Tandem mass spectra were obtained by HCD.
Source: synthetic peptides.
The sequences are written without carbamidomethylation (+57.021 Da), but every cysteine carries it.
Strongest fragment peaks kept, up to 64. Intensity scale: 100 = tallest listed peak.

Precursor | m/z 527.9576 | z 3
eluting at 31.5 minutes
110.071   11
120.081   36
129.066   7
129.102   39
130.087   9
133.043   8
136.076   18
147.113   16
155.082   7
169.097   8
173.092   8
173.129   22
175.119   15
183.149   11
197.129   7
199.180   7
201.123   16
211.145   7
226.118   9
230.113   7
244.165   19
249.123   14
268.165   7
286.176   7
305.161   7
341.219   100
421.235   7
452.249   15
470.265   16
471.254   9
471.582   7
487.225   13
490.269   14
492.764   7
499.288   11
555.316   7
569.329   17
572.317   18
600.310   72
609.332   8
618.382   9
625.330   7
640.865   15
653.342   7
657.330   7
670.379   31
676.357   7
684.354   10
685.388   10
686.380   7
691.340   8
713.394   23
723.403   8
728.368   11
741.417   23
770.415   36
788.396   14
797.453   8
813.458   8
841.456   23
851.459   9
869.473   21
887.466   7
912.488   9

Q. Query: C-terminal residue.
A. Lysine [K].

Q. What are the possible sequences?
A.
- NRESLLGAATVEPPK, 99%

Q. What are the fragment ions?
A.
129.07  internal GA
129.10  y1-H2O
130.09  y1-NH3
147.11  y1
155.08  internal AT-H2O
173.09  internal AT
173.13  internal SL-CO
201.12  internal SL
244.17  y2
341.22  y3
452.25  y4-H2O
470.27  y4
487.23  b4
569.33  y5
572.32  a5
600.31  b5
670.38  y6
713.39  b6
723.40  y7-H2O
741.42  y7
770.42  b7
813.46  a8
841.46  b8
851.46  y9-H2O
869.47  y9
912.49  b9

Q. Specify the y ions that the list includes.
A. y1, y2, y3, y4, y5, y6, y7 and y9.

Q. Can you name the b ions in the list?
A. b4, b5, b6, b7, b8 and b9.